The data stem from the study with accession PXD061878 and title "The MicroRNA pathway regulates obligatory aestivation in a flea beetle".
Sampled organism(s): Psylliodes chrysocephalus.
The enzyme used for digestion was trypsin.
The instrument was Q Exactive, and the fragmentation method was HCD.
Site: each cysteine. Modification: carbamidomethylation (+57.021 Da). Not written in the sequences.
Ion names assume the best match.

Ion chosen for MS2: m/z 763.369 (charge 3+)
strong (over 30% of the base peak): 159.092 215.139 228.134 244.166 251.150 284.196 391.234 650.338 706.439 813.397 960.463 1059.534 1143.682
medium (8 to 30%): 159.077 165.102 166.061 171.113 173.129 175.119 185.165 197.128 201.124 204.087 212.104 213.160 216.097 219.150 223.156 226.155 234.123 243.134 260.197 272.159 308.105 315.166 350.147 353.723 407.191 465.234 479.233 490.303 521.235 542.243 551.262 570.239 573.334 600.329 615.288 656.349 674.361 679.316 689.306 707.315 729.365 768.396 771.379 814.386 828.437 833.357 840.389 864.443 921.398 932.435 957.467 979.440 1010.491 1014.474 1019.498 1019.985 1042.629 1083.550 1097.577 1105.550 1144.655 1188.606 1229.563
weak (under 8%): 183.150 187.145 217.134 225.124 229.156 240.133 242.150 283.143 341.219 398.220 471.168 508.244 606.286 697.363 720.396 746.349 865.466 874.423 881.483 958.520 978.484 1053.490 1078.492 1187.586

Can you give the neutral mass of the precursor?
2287.085 Da; that is (m/z − 1.00728) times 3.

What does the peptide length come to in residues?
The peptide is 20 residues long.

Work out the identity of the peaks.
* 159.092 = imm(W)
* 223.156 = a2
* 226.155 = y2-H2O
* 244.166 = y2
* 251.150 = b2
* 315.166 = internal SQV
* 391.234 = y3
* 407.191 = internal PPPD
* 471.168 = internal FYC
* 479.233 = b9 2+
* 490.303 = y4
* 521.235 = internal PPPDGG
* 551.262 = b11 2+
* 570.239 = internal VFYC
* 606.286 = b12-H2O 2+
* 615.288 = b12 2+
* 650.338 = y5
* 771.379 = b8
* 813.397 = y6
* 957.467 = b9
* 960.463 = y7
* 1014.474 = b10
* 1059.534 = y8
* 1187.586 = y9
* 1229.563 = b12

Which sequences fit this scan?
- LHPPPDGGWGSQVFYCVFPK - firm, 99%

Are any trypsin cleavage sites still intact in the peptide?
Zero.

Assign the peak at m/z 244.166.
Identity of m/z 244.166: y2 - the last 2 residues (PK), charge 1+.

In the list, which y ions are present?
y2, y3, y4, y5, y6, y7, y8 and y9.